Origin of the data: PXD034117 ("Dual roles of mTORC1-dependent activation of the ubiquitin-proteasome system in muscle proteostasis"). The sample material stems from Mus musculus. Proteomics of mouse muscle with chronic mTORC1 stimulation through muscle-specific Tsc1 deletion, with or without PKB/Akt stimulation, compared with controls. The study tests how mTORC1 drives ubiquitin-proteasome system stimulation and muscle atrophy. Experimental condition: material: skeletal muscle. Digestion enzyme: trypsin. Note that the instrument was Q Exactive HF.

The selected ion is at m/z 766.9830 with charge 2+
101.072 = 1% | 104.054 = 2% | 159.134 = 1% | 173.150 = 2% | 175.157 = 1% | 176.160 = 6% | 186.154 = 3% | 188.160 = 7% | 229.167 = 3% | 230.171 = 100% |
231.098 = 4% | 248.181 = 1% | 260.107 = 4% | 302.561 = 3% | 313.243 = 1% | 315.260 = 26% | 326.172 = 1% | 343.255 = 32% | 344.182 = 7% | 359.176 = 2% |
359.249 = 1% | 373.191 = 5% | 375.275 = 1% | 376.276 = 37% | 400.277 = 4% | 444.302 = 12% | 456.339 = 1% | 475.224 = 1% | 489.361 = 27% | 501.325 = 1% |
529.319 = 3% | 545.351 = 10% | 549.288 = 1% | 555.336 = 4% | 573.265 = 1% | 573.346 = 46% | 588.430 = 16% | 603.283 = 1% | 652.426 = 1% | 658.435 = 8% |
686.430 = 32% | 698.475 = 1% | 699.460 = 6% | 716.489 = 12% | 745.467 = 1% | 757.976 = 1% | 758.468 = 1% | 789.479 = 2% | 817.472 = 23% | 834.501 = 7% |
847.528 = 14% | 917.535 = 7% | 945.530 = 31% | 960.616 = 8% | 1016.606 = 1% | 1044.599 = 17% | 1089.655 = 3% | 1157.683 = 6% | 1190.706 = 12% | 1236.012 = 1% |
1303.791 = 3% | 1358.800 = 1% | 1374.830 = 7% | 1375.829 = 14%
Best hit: (tmt)-ITELMQVLK(tmt) (0.99)
Modifications: a TMT 6/10/11-plex tag on the N-terminus and a TMT 6/10/11-plex tag on K9; Chemical formula: C64[13C]8H127N13[15N]2O18S; Monoisotopic mass: 1531.9413 Da; Error: +6.6 ppm; Intensity explained: 87%; Bond coverage: 8 of 8; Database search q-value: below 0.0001; Stretches of unproven order: none
Assignments: 376.276 = y1, 489.361 = y2, 588.430 = y3, 716.489 = y4, 847.528 = y5, 960.616 = y6, 1089.655 = y7, 1190.706 = y8, 343.255 = b1, 444.302 = b2, 573.346 = b3, 686.430 = b4, 817.472 = b5, 945.530 = b6, 1044.599 = b7, 1157.683 = b8, 359.249 = y1-NH3, 698.475 = y4-H2O, 699.460 = y4-NH3, 555.336 = b3-H2O, 315.260 = a1, 545.351 = a3, 658.435 = a4, 789.479 = a5, 917.535 = a6, 1016.606 = a7, 757.976 = p-H2O²⁺, 758.468 = p-NH3²⁺, 231.098 = int(TE), 260.107 = int(MQ), 326.172 = int(TEL-H2O), 344.182 = int(TEL), 359.176 = int(MQV), 373.191 = int(LMQ), 475.224 = int(TELM), 101.072 = imm. Q, 104.054 = imm. M, 230.171 = cleaved tag